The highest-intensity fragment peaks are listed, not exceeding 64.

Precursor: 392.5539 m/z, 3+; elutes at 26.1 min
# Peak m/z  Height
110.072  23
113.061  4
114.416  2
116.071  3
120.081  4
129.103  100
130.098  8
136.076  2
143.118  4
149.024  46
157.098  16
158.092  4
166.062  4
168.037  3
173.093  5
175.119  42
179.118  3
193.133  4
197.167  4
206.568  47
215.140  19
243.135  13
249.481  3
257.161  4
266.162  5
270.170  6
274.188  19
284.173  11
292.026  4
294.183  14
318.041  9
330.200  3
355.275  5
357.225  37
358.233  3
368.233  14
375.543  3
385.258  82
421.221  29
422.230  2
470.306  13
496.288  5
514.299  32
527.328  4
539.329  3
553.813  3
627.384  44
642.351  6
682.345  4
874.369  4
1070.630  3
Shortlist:
1. KILDDGLM(+15.99)VR (high, 99%)
Chemical formula: C50H90N14O16S
Monoisotopic mass: 1174.6380 Da
Backbone bonds with an ion: 6 of 9
Protein: Oxidative cyclase (PF0041, Q8U4N9)
Residues: 404-413
Neutral mass: 1174.640 Da
Order taken from the database: K1-L3, D5-G6
Peaks accounted for: y1 (175.119), y3-CH4SO (357.225), y3 (421.221), y2 (274.188), b4 (470.306), b6 (642.351), b3 (355.275), y1-NH3 (158.092), y2-NH3 (257.161)

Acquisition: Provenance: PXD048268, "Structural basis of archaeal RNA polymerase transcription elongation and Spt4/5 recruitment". The biological source of the sample is Pyrococcus furiosus. The sample: strain: HisOnly; material: His-tag affinity eluate from cell lysate; genotype: plasmid expressing 6xHis-tag only; treatment: pulldown bait: His-tag only (control); time: 12 hours growth; medium: half-strength SME with yeast extract, peptone, pyruvate; setting: 95 °C, anaerobic. The digest was prepared with trypsin. The experiment used Q Exactive HF as its mass spectrometer.